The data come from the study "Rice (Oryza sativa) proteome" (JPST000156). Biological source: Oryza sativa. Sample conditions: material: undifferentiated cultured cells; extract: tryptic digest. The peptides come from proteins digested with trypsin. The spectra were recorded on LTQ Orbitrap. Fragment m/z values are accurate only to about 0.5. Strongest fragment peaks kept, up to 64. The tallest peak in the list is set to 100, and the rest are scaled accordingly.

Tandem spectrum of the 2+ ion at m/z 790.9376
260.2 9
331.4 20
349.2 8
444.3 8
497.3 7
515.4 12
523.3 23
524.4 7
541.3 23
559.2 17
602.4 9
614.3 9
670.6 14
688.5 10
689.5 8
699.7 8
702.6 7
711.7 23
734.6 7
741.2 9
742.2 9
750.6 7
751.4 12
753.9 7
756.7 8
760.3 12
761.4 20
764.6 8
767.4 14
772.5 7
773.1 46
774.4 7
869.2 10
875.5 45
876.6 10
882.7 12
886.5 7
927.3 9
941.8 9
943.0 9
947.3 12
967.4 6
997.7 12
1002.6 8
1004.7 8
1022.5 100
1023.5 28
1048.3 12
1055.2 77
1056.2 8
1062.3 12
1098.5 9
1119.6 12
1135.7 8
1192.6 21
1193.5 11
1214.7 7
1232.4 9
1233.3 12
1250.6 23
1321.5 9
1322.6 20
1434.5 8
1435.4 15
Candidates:
#1 GTTEGLFNFVALALK - confident
Chemical formula: C74H117N17O21
Calculated mass: 1579.8610 Da
Matched intensity: 44%
Cleavages seen: 10 of 14
Peak annotations:
260.2 9 y(2)
331.4 20 y(3)
349.2 8 ?
444.3 8 y(4)
497.3 7 y(5)-18
515.4 12 y(5)
523.3 23 ?
524.4 7 ?
541.3 23 b(6)-18
559.2 17 b(6)
602.4 9 ?
614.3 9 y(6)
670.6 14 ?
688.5 10 ?
689.5 8 ?
699.7 8 ?
702.6 7 ?
711.7 23 ?
734.6 7 ?
741.2 9 ?
742.2 9 ?
750.6 7 ?
751.4 12 ?
753.9 7 ?
756.7 8 ?
760.3 12 ?
761.4 20 y(7)
764.6 8 ?
767.4 14 ?
772.5 7 ?
773.1 46 ?
774.4 7 ?
869.2 10 ?
875.5 45 y(8)
876.6 10 y(8) M+1
882.7 12 ?
886.5 7 ?
927.3 9 ?
941.8 9 ?
943.0 9 ?
947.3 12 ?
967.4 6 b(9)
997.7 12 ?
1002.6 8 ?
1004.7 8 ?
1022.5 100 y(9)
1023.5 28 y(9) M+1
1048.3 12 b(10)-18
1055.2 77 ?
1056.2 8 ?
1062.3 12 ?
1098.5 9 ?
1119.6 12 b(11)-18
1135.7 8 y(10)
1192.6 21 y(11)
1193.5 11 y(11) M+1
1214.7 7 ?
1232.4 9 b(12)-18
1233.3 12 ?
1250.6 23 b(12)
1321.5 9 b(13) or y(12)
1322.6 20 ?
1434.5 8 ?
1435.4 15 ?